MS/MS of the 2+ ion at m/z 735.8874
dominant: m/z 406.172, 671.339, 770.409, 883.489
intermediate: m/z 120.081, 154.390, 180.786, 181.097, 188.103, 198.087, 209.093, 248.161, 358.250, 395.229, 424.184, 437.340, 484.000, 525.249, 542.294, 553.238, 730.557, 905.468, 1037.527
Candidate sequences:
- QPNTFLVEFFTK, probability 99%
Modified residues: none | Theoretical neutral mass: 1469.7555 Da | Bond coverage: 6 of 11 | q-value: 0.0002 | Source protein: Protein kinase A regulatory subunit (Tb11.02.2210, Q385V6) | Protein positions: 22-33 | Taxon: Trypanosoma brucei | Residues the ladder does not order: Q1-F5, T11-K12
Annotation:
| m/z | ion |
|---|---|
| 120.081 | immonium F |
| 209.093 | b2-17 |
| 248.161 | y2 |
| 395.229 | y3 |
| 424.184 | b4-17 |
| 542.294 | y4 |
| 671.339 | y5 |
| 770.409 | y6 |
| 883.489 | y7 |

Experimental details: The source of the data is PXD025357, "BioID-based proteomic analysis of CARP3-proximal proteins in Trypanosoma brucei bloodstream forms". The sample under study is from Trypanosoma brucei. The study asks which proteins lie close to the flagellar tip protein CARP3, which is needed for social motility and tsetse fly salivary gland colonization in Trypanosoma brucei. The proteins underwent trypsin digestion. Instrument: Q Exactive. The software merged each recognised isotope cluster into one peak at charge 1.